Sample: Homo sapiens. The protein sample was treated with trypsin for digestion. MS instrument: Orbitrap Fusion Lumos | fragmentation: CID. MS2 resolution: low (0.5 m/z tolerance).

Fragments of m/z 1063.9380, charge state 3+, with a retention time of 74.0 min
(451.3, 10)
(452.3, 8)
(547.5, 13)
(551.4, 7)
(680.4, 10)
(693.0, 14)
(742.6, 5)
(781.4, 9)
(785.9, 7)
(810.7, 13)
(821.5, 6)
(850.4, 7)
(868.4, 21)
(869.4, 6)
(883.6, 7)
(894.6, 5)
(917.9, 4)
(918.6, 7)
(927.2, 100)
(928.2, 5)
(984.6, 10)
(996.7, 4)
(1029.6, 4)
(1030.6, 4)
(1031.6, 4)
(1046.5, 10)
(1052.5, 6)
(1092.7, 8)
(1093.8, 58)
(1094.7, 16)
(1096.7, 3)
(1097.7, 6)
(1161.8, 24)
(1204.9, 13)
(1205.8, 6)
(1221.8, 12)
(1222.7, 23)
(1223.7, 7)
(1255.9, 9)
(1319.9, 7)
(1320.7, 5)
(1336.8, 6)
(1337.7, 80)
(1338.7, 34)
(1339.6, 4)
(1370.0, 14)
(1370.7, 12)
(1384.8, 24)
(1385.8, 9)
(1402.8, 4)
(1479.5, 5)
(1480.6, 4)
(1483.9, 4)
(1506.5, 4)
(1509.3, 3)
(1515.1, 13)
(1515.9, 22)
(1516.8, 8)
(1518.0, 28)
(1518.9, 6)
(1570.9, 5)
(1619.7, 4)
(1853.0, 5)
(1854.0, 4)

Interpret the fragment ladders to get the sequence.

Precursor at m/z 1063.9380 and 3+, hence neutral mass 3188.792 Da.

The y series is read from the C-terminus and starts from water plus a proton (19.018):
y1 451.3: +432.3 = K(+304.21)
y2 883.6: +432.3 = K(+304.21)
y3 996.7: +113.1 = L/I
y4 1093.8: +97.1 = P
y5 1221.8: +128.0 = Q
y6 1384.8: +163.0 = Y
y7 1483.9: +99.1 = V
y8 1570.9: +87.0 = S
y? 1853.0: +282.1 = a gap, not read here
Gap from the last y ion to MH+: 1336.8 = a gap, not read here

b series, read from the N-terminus, beginning at a proton (1.007):
b1 452.3: +451.3 = F with the terminal +304.21
b2 551.4: +99.1 = V
b3 680.4: +129.0 = E
b4 781.4: +101.0 = T
b5 868.4: +87.0 = S
b7 1052.5: +184.1 = a mass that would fit A + L/I, or P + S
b9 1222.7: +170.2 = a mass that would fit A + V, or G + L/I
b10 1337.7: +115.0 = D
b? 1619.7: +282.0 = a gap, not read here

That gives (tmtpro)-FVETS[184.1][170.2]D[282.0]SVYQPLK(tmtpro)K(tmtpro); these steps do not settle the rest. L is written for L/I.

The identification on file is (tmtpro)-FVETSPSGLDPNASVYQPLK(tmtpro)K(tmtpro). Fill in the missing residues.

Gap 184.1 -> PS (184.085)
Gap 170.2 -> GL (170.106)
Gap 282.0 -> PNA (282.133)
The peptide's calculated mass is 3188.790 Da.

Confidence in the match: 99%
Peak labels:
451.3  y1
883.6  y2
996.7  y3
1093.8  y4
547.5  y4(2+)
1221.8  y5
1384.8  y6
693.0  y6(2+)
1483.9  y7
1570.9  y8
785.9  y8(2+)
821.5  y9(2+)
1853.0  y11
927.2  y11(2+)
984.6  y12(2+)
1161.8  y16(2+)
1255.9  y18(2+)
1370.0  y20(2+)
452.3  b1
551.4  b2
680.4  b3
781.4  b4
868.4  b5
1052.5  b7
1222.7  b9
1337.7  b10
1619.7  b13
810.7  b13(2+)
1097.7  b18(2+)
1370.7  b20(2+)
850.4  b5-H2O
894.6  b15-H2O(2+)
1204.9  y17(2+) or y5-NH3
869.4  b5 isotope
1094.7  y4 isotope
1223.7  b9 isotope
1338.7  b10 isotope
1385.8  y6 isotope
1854.0  y11 isotope